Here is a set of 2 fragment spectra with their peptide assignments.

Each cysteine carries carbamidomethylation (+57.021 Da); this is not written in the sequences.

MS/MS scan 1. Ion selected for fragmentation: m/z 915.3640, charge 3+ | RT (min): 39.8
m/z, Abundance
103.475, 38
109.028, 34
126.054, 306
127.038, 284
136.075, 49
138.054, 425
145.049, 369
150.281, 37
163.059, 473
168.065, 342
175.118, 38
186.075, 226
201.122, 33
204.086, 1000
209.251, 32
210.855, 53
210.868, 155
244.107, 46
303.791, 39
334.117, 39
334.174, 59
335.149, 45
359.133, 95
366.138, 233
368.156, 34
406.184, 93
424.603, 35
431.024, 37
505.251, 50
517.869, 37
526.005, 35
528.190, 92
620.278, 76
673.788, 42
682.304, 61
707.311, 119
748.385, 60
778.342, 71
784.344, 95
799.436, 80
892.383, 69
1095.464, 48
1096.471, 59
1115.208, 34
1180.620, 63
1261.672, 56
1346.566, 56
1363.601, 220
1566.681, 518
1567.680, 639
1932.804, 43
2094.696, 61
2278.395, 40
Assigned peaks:
y1	175.118
y2	335.149
y3	406.184
y4	505.251
y5	620.278
y6	707.311
y7	778.342
y8	892.383
b2	244.107
b3	359.133
HexNAc fragment oxonium	138.054
HexNAc-2H2O oxonium	168.065
HexNAc-H2O oxonium	186.075
HexNAc oxonium	204.086
HexHexNAc oxonium	366.138
Hex2HexNAc oxonium	528.190
Y0^2+	682.304
Y0	1363.601
Y1	1566.681
Y1 isotope	1567.680
Sequence: GWDIN(HexNAc2Hex6)ASDVACR via the M+2 peak
Match confidence: strong
Molecular formula: C108H172N20O60S

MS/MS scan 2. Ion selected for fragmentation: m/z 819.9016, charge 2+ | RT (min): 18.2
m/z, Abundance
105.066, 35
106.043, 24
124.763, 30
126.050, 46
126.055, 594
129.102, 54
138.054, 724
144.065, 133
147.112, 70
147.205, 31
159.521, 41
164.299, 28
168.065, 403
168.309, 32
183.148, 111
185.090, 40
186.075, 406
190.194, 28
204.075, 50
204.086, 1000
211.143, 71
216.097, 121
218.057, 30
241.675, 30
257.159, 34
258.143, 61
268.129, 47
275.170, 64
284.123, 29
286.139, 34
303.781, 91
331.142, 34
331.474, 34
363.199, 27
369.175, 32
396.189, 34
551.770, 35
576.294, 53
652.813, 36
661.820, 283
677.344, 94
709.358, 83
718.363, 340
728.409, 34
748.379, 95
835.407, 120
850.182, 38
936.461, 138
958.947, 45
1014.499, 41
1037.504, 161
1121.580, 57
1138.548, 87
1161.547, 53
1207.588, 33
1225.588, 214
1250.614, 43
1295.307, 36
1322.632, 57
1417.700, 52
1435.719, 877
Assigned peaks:
y1	147.112
y2	275.170
y5	576.294
y6	677.344
y7	748.379
y8	835.407
y9	936.461
y10	1037.504
y11	1138.548
y12	1225.588
y13	1322.632
y13^2+	661.820
b2	211.143
b12	1161.547
y1-H2O	129.102
y2-H2O	257.159
y2-NH3	258.143
y12-H2O	1207.588
y13-H2O^2+	652.813
b11-H2O	1014.499
a2	183.148
HexNAc fragment oxonium	138.054
HexNAc fragment oxonium	144.065
HexNAc-2H2O oxonium	168.065
HexNAc-H2O oxonium	186.075
HexNAc oxonium	204.086
Y0^2+	718.363
Y0	1435.719
internal PS	185.090
internal PST-H2O	268.129
internal PST	286.139
Sequence: LPSTTTSATTAEQK with O-linked sugar of composition HexNAc1 (+203.079 Da); the site is not settled
Match confidence: strong

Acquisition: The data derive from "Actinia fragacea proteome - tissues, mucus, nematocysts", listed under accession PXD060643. Material from Actinia fragacea was analysed. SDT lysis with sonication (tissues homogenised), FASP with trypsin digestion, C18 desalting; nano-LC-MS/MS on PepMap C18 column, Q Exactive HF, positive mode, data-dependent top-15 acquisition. Protease for the digest: trypsin. Instrument: Q Exactive HF (fragmentation by HCD).